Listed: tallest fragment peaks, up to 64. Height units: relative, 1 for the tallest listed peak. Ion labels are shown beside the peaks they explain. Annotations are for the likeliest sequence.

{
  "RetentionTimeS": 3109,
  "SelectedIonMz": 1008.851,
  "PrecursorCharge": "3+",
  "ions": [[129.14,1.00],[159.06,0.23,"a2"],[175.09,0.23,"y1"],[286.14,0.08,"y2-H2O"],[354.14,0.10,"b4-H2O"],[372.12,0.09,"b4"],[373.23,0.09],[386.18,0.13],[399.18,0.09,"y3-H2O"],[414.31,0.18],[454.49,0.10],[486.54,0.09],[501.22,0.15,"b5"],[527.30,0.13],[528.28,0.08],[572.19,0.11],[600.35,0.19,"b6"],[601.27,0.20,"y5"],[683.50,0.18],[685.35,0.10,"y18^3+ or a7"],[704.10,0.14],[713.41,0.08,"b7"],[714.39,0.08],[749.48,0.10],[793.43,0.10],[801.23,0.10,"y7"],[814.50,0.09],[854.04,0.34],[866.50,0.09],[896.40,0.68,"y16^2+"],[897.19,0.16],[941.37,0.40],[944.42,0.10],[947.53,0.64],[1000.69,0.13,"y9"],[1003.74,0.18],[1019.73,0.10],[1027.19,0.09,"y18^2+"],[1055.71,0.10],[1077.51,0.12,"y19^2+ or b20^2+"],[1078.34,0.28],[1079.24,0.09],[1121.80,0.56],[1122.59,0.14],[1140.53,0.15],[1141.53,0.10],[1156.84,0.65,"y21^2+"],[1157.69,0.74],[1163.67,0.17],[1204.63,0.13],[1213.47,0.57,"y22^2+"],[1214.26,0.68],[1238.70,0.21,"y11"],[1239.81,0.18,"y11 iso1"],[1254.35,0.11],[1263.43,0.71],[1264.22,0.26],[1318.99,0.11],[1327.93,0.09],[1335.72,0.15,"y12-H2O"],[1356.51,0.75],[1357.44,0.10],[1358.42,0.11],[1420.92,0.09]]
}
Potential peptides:
1) SVKGEVIASTFDRPPSDHTQAAELAIER, probable
Modifications: none; Formula: C130H210N38O45; Matched intensity: 31%; Bonds covered: 11 of 27; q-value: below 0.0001; From protein: Transcription termination factor Rho (rho, I7G6F1); Species: Mycolicibacterium smegmatis; Precursor neutral mass: 3023.531 Da; Residues the ladder does not order: S1-G4, A8-T10, F11-D12, R13-D17, H18-T19, Q20-A21, A22-E23, L24-E27

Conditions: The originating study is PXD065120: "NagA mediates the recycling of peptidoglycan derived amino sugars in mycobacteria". organism=Mycolicibacterium smegmatis. Sample conditions: material: whole cells; medium: Middlebrook 7H9; time: mid-exponential phase (OD600 0.8); genotype: wild type. The digestion used trypsin. Spectrometer: Orbitrap Fusion. Fragment tolerance: 0.5 m/z.